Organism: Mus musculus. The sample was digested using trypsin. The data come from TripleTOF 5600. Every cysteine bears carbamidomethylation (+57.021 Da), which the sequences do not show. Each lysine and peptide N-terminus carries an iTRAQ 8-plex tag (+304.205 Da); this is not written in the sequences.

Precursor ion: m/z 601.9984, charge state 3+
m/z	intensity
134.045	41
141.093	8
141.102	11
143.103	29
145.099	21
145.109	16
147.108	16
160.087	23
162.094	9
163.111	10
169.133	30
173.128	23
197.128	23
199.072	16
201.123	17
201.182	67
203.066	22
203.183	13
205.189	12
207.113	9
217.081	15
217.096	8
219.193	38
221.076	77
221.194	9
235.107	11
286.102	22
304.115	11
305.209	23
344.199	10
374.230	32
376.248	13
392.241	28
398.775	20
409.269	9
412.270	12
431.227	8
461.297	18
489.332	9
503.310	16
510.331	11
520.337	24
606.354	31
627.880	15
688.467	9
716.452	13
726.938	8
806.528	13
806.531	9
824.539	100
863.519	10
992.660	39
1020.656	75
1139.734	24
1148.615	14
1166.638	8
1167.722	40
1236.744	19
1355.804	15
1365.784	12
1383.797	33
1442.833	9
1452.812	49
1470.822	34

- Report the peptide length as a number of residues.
  11 residues in total.

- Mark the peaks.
  134.045 y(1) | 221.076 y(2) | 392.241 b(1) | 824.539 b(2) | 461.297 b(3)(2+) | 1020.656 b(4) | 1167.722 b(5) | 627.880 b(6)(2+) | 1383.797 b(7) | 1470.822 b(8) | 203.066 y(2)-H2O | 806.531 b(2)-H2O | 1236.744 b(6)-H2O | 1365.784 b(7)-H2O | 1452.812 b(8)-H2O | 992.660 a(4) | 1139.734 a(5) | 1355.804 a(7) | 1442.833 a(8) | 169.133 internal-PV-CO | 173.128 internal-SL-CO | 197.128 internal-PV | 201.123 internal-SL | 207.113 internal-FS-CO | 217.081 internal-SE | 217.096 internal-FS-H2O | 235.107 internal-FS | 431.227 internal-PVFS | 305.209 intact tag

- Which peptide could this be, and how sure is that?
  SKPVFSESLSD (confident, 99%)

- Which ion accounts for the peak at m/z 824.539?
  m/z 824.539 is assigned as b(2), that is, the first 2 residues (SK), charge 1+.

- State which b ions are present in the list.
  b1, b2, b3, b4, b5, b6, b7 and b8.